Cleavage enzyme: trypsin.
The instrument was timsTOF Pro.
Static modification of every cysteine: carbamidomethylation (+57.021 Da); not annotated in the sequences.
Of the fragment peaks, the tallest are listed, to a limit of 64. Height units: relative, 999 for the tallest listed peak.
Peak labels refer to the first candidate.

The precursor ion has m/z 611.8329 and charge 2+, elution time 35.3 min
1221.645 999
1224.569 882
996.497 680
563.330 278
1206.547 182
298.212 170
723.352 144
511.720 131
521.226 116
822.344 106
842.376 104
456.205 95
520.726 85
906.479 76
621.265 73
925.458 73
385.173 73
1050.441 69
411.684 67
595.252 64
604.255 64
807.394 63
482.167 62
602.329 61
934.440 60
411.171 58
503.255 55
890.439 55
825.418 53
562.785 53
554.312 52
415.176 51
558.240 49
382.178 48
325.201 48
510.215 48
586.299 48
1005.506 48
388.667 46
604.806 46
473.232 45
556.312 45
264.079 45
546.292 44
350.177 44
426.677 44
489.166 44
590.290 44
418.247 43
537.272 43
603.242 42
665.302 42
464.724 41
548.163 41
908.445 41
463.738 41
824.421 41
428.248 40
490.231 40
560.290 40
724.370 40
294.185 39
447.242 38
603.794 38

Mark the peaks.
298.212 is b3 | 418.247 is y3-NH3 | 490.231 is y9-NH3++ | 546.292 is y10-H2O++ | 563.330 is y5 | 723.352 is y6 | 807.394 is y7-NH3 | 824.421 is y7 | 908.445 is y8-NH3 | 925.458 is y8 | 996.497 is y9

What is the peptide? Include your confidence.
1) LIATTCGAFLR | 99%

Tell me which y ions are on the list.
y5, y6, y7, y8 and y9.

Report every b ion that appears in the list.
b3.